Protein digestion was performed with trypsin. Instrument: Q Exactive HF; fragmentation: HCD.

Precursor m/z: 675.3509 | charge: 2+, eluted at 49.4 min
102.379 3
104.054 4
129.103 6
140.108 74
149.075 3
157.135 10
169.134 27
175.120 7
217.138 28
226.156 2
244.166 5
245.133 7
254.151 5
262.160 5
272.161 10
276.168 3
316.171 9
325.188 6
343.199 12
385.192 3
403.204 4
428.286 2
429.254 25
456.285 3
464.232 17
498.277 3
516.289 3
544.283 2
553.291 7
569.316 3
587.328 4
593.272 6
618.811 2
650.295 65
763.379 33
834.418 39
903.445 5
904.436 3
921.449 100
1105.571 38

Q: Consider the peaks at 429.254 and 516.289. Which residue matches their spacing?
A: Subtraction gives 87.035, which matches the residue mass of serine (S) (87.032).

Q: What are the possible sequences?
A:
#1 LMK(prop)SAIGEGMTR - 90%

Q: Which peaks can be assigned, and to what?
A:
  104.054 imm. M
  175.120 y1
  217.138 a2
  244.166 K(prop)S-CO internal
  245.133 b2
  254.151 K(prop)S-H2O internal
  272.161 K(prop)S internal
  276.168 y2
  316.171 MK(prop) internal
  325.188 K(prop)SA-H2O internal
  343.199 K(prop)SA internal
  385.192 MK(prop)S-H2O internal
  403.204 MK(prop)S internal
  429.254 b3
  456.285 K(prop)SAI internal
  464.232 y4
  498.277 b4-H2O
  516.289 b4
  544.283 y10-H2O(2+)
  553.291 y10(2+)
  569.316 b5-H2O
  587.328 b5
  593.272 y5
  618.811 y11(2+)
  650.295 y6
  763.379 y7
  834.418 y8
  903.445 y9-H2O
  921.449 y9
  1105.571 y10

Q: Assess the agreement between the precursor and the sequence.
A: +2.2 ppm, based on a calculated m/z of 675.3494.

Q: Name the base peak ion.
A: What appears at m/z 921.449 is y9, namely the last 9 residues (SAIGEGMTR), charge 1+.

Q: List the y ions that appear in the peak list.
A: y1, y2, y4, y5, y6, y7, y8, y9, y10 and y11.

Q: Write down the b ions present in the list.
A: b2, b3, b4 and b5.